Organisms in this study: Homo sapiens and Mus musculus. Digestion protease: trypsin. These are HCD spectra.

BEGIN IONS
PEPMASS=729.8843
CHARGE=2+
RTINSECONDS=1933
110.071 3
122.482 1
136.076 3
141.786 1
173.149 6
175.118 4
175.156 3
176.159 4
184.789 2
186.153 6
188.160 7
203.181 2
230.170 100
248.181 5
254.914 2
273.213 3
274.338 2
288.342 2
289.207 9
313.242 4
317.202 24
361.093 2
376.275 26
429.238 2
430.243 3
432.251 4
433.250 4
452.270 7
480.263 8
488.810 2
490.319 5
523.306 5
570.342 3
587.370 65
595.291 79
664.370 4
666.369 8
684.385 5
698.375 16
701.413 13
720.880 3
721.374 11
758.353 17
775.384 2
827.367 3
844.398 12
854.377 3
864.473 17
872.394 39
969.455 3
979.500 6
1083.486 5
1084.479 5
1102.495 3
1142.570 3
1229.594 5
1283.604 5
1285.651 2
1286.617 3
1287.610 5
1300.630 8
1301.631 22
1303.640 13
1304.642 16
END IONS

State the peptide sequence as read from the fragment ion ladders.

The precursor m/z of 729.8843 at charge 2+ translates to a neutral mass of 1457.754 Da.

We read the y series from the C-terminus, starting from water plus a proton (19.018):
y1 376.275: +357.257 = K(+229.16)
y2 490.319: +114.044 = N
y3 587.370: +97.051 = P
y4 701.413: +114.043 = N
y5 864.473: +163.060 = Y
y6 979.500: +115.027 = D
y7 1142.570: +163.070 = Y
From the last y ion to the whole peptide (MH+): 316.19 = S with the terminal +229.16

b-ion series, N-terminus onward, starting at 1.007 (a proton):
b1 317.202: +316.195 = S with the terminal +229.16
b2 480.263: +163.061 = Y
b3 595.291: +115.028 = D
b4 758.353: +163.062 = Y
b5 872.394: +114.041 = N
b6 969.455: +97.061 = P
b7 1083.486: +114.031 = N
Gap from the last b ion to MH+ - H2O: 357.26 = K(+229.16)

So the match is (+229.16)-SYDYNPNK(+229.16), and its mass works out to 1457.756 Da.

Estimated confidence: 0.99
Peak annotations:
- 230.170: whole tag
- 595.291: b3
- 587.370: y3
- 872.394: b5
- 376.275: y1
- 317.202: b1
- 758.353: b4
- 864.473: y5
- 701.413: y4
- 844.398: a5
- 721.374: p-NH3++
- 289.207: a1
- 480.263: b2
- 452.270: a2
- 979.500: y6
- 684.385: y4-NH3
- 490.319: y2
- 1083.486: b7
- 720.880: p-H2O++
- 969.455: b6
- 136.076: immonium Y
- 1142.570: y7
- 854.377: b5-H2O
- 570.342: y3-NH3